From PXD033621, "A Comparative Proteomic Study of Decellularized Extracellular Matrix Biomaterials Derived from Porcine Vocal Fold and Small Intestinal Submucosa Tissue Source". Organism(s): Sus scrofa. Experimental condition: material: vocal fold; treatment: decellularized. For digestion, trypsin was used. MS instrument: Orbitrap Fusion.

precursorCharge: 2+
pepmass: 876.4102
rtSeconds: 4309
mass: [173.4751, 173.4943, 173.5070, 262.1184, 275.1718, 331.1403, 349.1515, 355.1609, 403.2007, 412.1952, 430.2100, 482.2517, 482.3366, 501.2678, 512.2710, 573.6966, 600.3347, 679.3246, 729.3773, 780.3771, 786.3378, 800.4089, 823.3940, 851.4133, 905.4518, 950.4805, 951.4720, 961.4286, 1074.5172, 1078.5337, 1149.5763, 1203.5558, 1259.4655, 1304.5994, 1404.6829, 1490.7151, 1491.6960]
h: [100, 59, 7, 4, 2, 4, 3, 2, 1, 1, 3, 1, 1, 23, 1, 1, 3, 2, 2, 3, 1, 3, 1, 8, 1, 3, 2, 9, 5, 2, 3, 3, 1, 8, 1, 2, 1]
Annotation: y4+ at 501.27, y8+ at 961.43, y11+ at 1304.60, y9+ at 1074.52, b2+ at 262.12, b3-H2O+ at 331.14, y10+ at 1203.56, b3+ at 349.15, y5+ at 600.33, y7+ at 800.41, b4-H2O+ at 430.21, y6+ at 729.38, y2+ at 275.17, y13+ at 1490.72, internal PEQ at 355.16
Candidate: FNSVTELC(cm)AEVPEQK
How sure: near certain
Mods: carboxymethylation on C8
Chemical formula: C75H118N18O28S
Intensity explained: 27%
Backbone bonds with an ion: 11 of 14
Taxon: Sus scrofa
Measured neutral mass: 1750.806 Da